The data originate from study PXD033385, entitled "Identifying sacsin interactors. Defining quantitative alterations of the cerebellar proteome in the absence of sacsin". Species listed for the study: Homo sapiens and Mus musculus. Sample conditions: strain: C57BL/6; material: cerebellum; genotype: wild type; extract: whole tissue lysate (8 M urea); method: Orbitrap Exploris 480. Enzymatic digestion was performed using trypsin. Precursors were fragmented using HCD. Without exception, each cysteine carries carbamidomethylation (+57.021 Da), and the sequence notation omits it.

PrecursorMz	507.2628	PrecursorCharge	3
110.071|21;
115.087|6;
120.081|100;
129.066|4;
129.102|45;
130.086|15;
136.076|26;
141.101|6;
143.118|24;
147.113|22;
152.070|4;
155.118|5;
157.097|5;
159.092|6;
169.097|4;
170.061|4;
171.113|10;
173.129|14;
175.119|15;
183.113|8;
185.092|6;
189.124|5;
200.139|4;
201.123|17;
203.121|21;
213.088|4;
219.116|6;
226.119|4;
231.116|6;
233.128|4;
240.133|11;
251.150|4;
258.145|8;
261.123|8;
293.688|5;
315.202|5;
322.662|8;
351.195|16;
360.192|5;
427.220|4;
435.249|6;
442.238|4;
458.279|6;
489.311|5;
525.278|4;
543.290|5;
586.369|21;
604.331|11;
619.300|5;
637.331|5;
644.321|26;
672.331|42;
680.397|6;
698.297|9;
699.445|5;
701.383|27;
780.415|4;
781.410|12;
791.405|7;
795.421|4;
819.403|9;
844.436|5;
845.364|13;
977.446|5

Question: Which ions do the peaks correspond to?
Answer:
147.113  y(1) +K
604.331  y(5)
701.383  y(6) +P
351.195  y(6)²⁺
442.238  b(4)
543.290  b(5) +T
672.331  b(6) +E
819.403  b(7) +F
129.102  y(1)-H2O
130.086  y(1)-NH3
258.145  y(2)-NH3
525.278  b(5)-H2O
791.405  a(7)
427.220  internal PSEL
120.081  immonium F

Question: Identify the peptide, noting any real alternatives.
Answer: DRGLTEFPSELQK
Conf.: 0.99

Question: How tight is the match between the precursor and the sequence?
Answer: The error is -0.8 ppm relative to the theoretical m/z of 507.2632.

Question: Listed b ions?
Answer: b4, b5, b6 and b7.